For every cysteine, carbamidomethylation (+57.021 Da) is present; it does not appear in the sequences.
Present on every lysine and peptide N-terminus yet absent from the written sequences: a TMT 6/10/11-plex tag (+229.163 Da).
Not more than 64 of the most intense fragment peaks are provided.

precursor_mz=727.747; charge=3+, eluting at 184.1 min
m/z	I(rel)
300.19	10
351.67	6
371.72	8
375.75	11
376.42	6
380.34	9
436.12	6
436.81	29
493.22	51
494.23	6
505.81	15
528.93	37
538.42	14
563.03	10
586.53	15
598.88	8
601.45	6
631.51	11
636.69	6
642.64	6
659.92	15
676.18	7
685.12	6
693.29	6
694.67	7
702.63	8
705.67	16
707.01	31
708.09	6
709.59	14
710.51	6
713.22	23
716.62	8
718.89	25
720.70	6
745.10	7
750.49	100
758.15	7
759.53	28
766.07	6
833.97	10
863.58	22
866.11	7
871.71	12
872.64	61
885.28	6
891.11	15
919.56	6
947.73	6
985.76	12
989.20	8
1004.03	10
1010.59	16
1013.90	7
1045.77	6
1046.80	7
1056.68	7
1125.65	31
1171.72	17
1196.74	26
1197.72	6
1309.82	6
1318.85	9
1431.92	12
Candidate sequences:
1. SVSQAGLLADFIPDHLLR: 99%
Molecular formula: C96[13C]4H162N25[15N]O28
Explained intensity: 60%
Backbone bonds with an ion: 12 of 17
Protein's organism: Mus musculus
Precursor neutral mass: 2180.219 Da
Peptide ends: one end was not made by the enzyme
Order not fixed by the main ion series: S1-Q4, A5-G6, P13-D14
Peak labels:
538.42 → y4
750.49 → y6
375.75 → y6(2+)
863.58 → y7
1010.59 → y8
505.81 → y8(2+)
1125.65 → y9
1196.74 → y10
598.88 → y10(2+)
1309.82 → y11
631.51 → b4
759.53 → b6
380.34 → b6(2+)
872.64 → b7
436.81 → b7(2+)
985.76 → b8
1056.68 → b9
528.93 → b9(2+)
1171.72 → b10
586.53 → b10(2+)
1318.85 → b11
659.92 → b11(2+)
1431.92 → b12
716.62 → b12(2+)
891.11 → b15(2+)
947.73 → b16(2+)
1004.03 → b17(2+)
1197.72 → y10 13C

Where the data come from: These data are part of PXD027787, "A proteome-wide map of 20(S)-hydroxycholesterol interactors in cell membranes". Taxonomy: Mus musculus. The sample: strain: NIH3T3; material: cell lysate; extract: biotinylated 20(S)-hydroxycholesterol probe pulldown; method: TMT10plex labelling, real-time search. The protease here was trypsin. Fragmentation method: CID. Fragments were measured at unit resolution, so match them within 0.5 m/z.